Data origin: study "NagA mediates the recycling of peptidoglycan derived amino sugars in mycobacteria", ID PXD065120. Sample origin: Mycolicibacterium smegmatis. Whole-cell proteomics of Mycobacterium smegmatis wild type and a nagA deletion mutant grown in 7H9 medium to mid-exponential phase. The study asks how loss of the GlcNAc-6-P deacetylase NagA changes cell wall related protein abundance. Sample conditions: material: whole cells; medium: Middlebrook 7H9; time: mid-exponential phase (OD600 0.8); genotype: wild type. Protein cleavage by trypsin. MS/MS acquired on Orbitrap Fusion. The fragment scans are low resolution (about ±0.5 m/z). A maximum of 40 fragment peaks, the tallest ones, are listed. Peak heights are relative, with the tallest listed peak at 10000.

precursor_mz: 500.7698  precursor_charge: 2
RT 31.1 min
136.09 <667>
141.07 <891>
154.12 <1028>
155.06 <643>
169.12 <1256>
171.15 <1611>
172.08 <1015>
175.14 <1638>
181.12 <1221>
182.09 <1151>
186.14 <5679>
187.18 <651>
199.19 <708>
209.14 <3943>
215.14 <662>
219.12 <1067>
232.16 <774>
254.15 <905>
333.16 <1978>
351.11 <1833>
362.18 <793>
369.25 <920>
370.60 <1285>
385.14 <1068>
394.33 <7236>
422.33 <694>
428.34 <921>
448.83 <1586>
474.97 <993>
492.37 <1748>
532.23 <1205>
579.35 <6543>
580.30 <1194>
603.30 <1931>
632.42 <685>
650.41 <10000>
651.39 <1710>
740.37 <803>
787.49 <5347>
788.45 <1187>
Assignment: NVHASLFGR (confident)
Modified residues: none
Calculated mass: 999.5250 Da
Precursor error: +0.0 ppm
Observed mass: 999.525 Da
Residues whose order the peaks leave open: N1-V2, L6-F7
Fragment matches:
136.09 <667> [?]
141.07 <891> [?]
154.12 <1028> [?]
155.06 <643> [?]
169.12 <1256> [?]
171.15 <1611> [?]
172.08 <1015> [?]
175.14 <1638> [y1]
181.12 <1221> [?]
182.09 <1151> [?]
186.14 <5679> [a2]
187.18 <651> [?]
199.19 <708> [?]
209.14 <3943> [?]
215.14 <662> [y2-NH3]
219.12 <1067> [?]
232.16 <774> [y2]
254.15 <905> [?]
333.16 <1978> [b3-H2O]
351.11 <1833> [b3]
362.18 <793> [y3-NH3]
369.25 <920> [?]
370.60 <1285> [?]
385.14 <1068> [?]
394.33 <7236> [y7++]
422.33 <694> [b4]
428.34 <921> [?]
448.83 <1586> [?]
474.97 <993> [?]
492.37 <1748> [y4]
532.23 <1205> [?]
579.35 <6543> [y5]
580.30 <1194> [y5 M+1]
603.30 <1931> [?]
632.42 <685> [y6-H2O]
650.41 <10000> [y6]
651.39 <1710> [y6 M+1]
740.37 <803> [?]
787.49 <5347> [y7]
788.45 <1187> [y7 M+1]